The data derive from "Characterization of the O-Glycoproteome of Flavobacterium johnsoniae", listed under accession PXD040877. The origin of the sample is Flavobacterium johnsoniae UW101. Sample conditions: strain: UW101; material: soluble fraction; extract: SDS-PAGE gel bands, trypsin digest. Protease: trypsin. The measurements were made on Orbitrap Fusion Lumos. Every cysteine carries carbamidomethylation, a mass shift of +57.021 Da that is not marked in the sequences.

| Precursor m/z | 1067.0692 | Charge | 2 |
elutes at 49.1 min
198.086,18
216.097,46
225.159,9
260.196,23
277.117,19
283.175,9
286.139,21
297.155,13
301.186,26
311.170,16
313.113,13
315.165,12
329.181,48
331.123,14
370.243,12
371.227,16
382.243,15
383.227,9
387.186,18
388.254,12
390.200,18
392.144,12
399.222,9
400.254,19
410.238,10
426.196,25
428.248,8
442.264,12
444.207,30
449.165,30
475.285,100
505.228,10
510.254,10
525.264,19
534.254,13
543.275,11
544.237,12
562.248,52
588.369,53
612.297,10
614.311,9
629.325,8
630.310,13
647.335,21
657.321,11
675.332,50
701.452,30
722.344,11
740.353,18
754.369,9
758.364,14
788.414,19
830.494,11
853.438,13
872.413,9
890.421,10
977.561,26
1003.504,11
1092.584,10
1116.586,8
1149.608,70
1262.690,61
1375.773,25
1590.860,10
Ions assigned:
mz,ion
260.196,y2+ +IK
388.254,y3+ +Q
475.285,y4+ +S
588.369,y5+ +I
701.452,y6+ +I
830.494,y7+ +E
977.561,y8+ +F
1092.584,y9+ +D
1149.608,y10+ +G
1262.690,y11+ +L
1375.773,y12+ +I
1590.860,y14+ +SQ
315.165,b4+
428.248,b5+ +L
543.275,b6+ +D
630.310,b7+ +S
758.364,b8+ +Q
370.243,y3-H2O+
371.227,y3-NH3+
297.155,b4-H2O+
410.238,b5-H2O+
525.264,b6-H2O+
612.297,b7-H2O+
740.353,b8-H2O+
400.254,a5+
198.086,int. SQ-H2O
216.097,int. SQ
277.117,int. FE
286.139,int. GLD
311.170,int. SQI-H2O
313.113,int. DSQ-H2O
329.181,int. SQI
331.123,int. DSQ
387.186,int. TGLD
390.200,int. FEI
392.144,int. DFE
399.222,int. ILGD
442.264,int. SQIL
444.207,int. LDSQ
449.165,int. GDFE
505.228,int. DFEI
Candidate peptides: {"VGTGLDSQILGDFEIISQIK": "99%"}
Modifications: none | Theoretical neutral mass: 2132.1365 Da | Error: -5.9 ppm | Explained intensity: 72% | Bonds covered: 15 of 19 | Precursor neutral mass: 2132.124 Da | Order taken from the database: V1-G4, I19-K20